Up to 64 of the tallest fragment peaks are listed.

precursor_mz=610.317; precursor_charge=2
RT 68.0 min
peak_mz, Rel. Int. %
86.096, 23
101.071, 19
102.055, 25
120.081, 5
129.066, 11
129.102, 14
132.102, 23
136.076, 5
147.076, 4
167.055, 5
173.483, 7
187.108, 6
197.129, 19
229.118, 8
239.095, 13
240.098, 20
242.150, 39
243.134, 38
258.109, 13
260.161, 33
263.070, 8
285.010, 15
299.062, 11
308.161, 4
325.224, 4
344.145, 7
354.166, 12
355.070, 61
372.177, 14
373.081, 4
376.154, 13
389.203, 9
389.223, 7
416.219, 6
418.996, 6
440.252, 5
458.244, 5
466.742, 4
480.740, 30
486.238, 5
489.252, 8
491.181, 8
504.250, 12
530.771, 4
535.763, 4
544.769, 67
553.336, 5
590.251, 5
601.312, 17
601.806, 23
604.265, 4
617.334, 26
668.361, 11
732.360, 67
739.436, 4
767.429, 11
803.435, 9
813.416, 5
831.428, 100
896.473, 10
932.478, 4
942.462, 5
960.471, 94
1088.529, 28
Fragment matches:
* 132.102 = y1+ +L
* 260.161 = y2+ +Q
* 389.203 = y3+ +E
* 389.223 = b3+ +KLM(ox)
* 504.250 = b4+ +D
* 617.334 = b5+ +L
* 732.360 = b6+ +D
* 831.428 = b7+ +V
* 416.219 = b7++
* 960.471 = b8+ +E
* 480.740 = b8++
* 1088.529 = b9+ +Q
* 544.769 = b9++
* 242.150 = y2-H2O+
* 243.134 = y2-NH3+
* 372.177 = y3-NH3+
* 325.224 = b3-CH4SO+
* 440.252 = b4-CH4SO+
* 486.238 = b4-H2O+
* 553.336 = b5-CH4SO+
* 668.361 = b6-CH4SO+
* 767.429 = b7-CH4SO+
* 813.416 = b7-H2O+
* 896.473 = b8-CH4SO+
* 942.462 = b8-H2O+
* 535.763 = b9-H2O++
* 803.435 = a7+
* 932.478 = a8+
* 601.312 = prec-H2O++
* 601.806 = prec-NH3++
* 229.118 = internal DL
* 240.098 = internal EQ-H2O
* 258.109 = internal EQ
* 263.070 = internal M(ox)D
* 344.145 = internal DLD
* 376.154 = internal LM(ox)D
* 491.181 = internal M(ox)DLD
* 86.096 = imm. L/I
* 101.071 = imm. Q
* 102.055 = imm. E
Candidates, best first:
- KLM(ox)DLDVEQL [0.99]
Elemental formula: C52H90N12O19S
Monoisotopic mass: 1218.6166 Da
Explained intensity: 78%
Protein: Proliferating cell nuclear antigen (PCNA, P12004)
Residues: 117-126
Taxon: Homo sapiens
Measured neutral mass: 1218.619 Da
Residues whose order the peaks leave open: K1-M3

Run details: Source species: Homo sapiens. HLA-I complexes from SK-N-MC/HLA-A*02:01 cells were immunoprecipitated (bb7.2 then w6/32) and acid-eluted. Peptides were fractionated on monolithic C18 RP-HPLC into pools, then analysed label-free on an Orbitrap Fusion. Sample conditions: run type: fraction series; strain: SK-N-MC expressing HLA-A*02:01; material: cells; health: Ewing sarcoma; treatment: interferon gamma; dose: 100 IU/mL; time: 24 h; extract: HLA class I peptides (bb7.2 immunoprecipitation); fraction: 5. Take into account that no protease digestion was applied to these peptides. Instrument = Orbitrap Fusion; fragmentation = HCD.